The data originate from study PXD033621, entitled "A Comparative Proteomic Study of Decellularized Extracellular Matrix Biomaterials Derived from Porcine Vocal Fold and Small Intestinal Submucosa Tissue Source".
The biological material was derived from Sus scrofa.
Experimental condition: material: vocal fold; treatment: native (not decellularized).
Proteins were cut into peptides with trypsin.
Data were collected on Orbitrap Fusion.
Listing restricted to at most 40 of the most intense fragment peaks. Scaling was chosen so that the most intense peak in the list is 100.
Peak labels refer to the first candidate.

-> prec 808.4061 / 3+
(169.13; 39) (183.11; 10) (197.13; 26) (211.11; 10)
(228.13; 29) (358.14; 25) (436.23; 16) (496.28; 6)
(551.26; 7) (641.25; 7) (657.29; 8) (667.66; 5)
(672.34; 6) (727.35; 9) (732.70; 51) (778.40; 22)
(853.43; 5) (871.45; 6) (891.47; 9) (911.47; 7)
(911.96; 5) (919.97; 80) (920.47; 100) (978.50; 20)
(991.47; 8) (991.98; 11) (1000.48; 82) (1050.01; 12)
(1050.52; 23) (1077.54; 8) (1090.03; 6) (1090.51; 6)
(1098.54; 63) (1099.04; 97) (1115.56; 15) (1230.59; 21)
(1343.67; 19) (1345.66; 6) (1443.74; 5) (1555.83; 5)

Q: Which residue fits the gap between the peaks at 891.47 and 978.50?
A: Gap 87.03: serine (S), residue mass 87.03.

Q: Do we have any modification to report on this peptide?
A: Yes, it bears carboxymethylation on C5.

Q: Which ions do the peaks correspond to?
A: y3 (436.23) | y4 (551.26) | y7 (891.47) | y8 (978.50) | y9 (1115.56) | y10 (1230.59) | y11 (1343.67) | y11(2+) (672.34) | y13 (1555.83) | y15(2+) (871.45) | y16(2+) (919.97) | y17(2+) (1000.48) | y18(2+) (1050.01) | y19(2+) (1098.54) | y19(3+) (732.70) | b2 (228.13) | y17-H2O(2+) (991.47) | y17-NH3(2+) (991.98) | y19-NH3(2+) (1090.03) | b2-NH3 (211.11) | int PV-CO (169.13) | int PV (197.13) | int PVC[+58.0055] (358.14) | int PADLV (496.28) | y16(2+) iso1 (920.47) | y18(2+) iso1 (1050.52) | y19(2+) iso1 (1099.04)

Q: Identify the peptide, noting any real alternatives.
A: INPVC[+58.0055]PADLVIDHSIQVDFNR
Estimated confidence: 99%